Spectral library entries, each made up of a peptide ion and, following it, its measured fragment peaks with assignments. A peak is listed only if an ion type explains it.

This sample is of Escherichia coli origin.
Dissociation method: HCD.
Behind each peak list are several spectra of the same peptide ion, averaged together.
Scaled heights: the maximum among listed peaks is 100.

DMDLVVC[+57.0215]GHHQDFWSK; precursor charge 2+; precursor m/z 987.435
129.102 95 y1-H2O
130.086 27 y1-NH3
147.113 26 y1
159.091 11 imm. W
216.134 15 y2-H2O
219.080 23 a2
234.145 61 y2
247.074 22 b2
362.102 100 b3
420.222 12 y3
447.191 18 a4
475.188 45 b4
567.289 14 y4
574.246 24 b5
810.367 11 y6
947.427 18 y7
978.446 12 prec-H2O^2
978.921 45 prec-NH3^2
1301.538 24 y10
1400.605 24 y11
Estimated confidence: 99%

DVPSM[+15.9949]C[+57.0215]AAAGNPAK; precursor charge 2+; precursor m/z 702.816
129.102 17 y1-H2O
130.087 10 y1-NH3
141.102 4 PA-CO internal
147.113 23 y1
157.097 15 PS-CO internal
169.097 8 PA internal
185.092 19 PS internal
187.108 52 a2
215.102 10 b2
218.150 8 y2
235.075 5 SM[+15.9949] internal
243.109 3 AGN internal
297.193 5 y3-H2O
308.074 4 M[+15.9949]C[+57.0215] internal
314.116 16 PSM[+15.9949]-H2O internal
315.203 52 y3
332.128 11 PSM[+15.9949] internal
412.220 3 y4-NH3
429.247 7 y4
486.268 25 y5
492.158 8 PSM[+15.9949]C[+57.0215] internal
503.727 11 y10^2
547.244 6 y11^2
557.306 28 y6
563.193 8 PSM[+15.9949]C[+57.0215]A internal
563.770 38 y12-CH4SO^2
586.763 8 y12-H2O^2
595.769 100 y12^2
628.343 35 y7
634.233 10 PSM[+15.9949]C[+57.0215]AA internal
699.381 28 y8
859.415 35 y9
942.446 13 y10-CH4SO
1006.445 9 y10
1029.482 14 y11-CH4SO
1093.479 17 y11
1126.531 12 y12-CH4SO
1190.529 11 y12
Estimated confidence: 99%

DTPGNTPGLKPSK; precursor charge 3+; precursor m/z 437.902
129.102 43 y1-H2O
130.086 8 y1-NH3
147.113 15 y1
189.087 100 a2
217.082 36 b2
234.144 9 y2
268.165 12 PGL internal
269.124 24 PGN internal
273.119 7 GNT internal
313.186 8 y3-H2O
331.197 47 y3
353.145 5 b4-H2O
363.728 5 y7^2
459.292 10 y4
499.785 6 y10^2
548.311 10 y11^2
629.397 11 y6
708.440 4 y7-H2O
726.450 53 y7
827.498 5 y8
941.541 4 y9
998.559 8 y10
Estimated confidence: 99%